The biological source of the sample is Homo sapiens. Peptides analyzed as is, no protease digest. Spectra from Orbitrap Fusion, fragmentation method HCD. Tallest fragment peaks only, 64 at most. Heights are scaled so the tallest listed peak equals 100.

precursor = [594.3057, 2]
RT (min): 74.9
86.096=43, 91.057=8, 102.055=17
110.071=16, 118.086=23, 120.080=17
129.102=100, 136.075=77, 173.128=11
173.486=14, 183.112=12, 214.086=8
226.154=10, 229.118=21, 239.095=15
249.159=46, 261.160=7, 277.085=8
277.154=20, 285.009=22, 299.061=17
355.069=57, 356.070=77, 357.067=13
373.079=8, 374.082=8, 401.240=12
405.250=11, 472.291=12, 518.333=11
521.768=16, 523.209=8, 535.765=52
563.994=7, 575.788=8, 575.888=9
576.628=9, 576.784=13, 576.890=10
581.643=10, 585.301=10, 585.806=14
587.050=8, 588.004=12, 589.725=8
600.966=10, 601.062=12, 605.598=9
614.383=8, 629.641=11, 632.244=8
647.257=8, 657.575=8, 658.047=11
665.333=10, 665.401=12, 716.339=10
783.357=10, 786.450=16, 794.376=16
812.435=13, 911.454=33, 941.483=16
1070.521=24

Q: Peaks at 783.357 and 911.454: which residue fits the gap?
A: A gap of 128.097 fits lysine (K), residue mass 128.095.

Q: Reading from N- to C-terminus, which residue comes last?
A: It is valine (V).

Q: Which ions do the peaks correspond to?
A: {"86.096": "Imm-L/I", "102.055": "Imm-E", "118.086": "y1+", "120.080": "Imm-F", "136.075": "Imm-Y", "229.118": "y2-H2O+", "249.159": "a2+", "277.154": "b2+", "405.250": "b3+", "518.333": "b4+", "523.209": "y4+", "535.765": "b8++", "585.301": "precursor-H2O++", "585.806": "precursor-H2O++ isotope", "665.401": "b5+", "783.357": "y6+", "812.435": "b6+", "911.454": "y7+", "941.483": "b7+", "1070.521": "b8+"}

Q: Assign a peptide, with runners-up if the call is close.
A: YLKIFM[Oxidation]EEV
Posterior probability: 99%
Alternatives: none in contention

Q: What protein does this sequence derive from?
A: Mitogen-activated protein kinase kinase kinase 6 (MAP3K6, O95382), residues 717 to 725.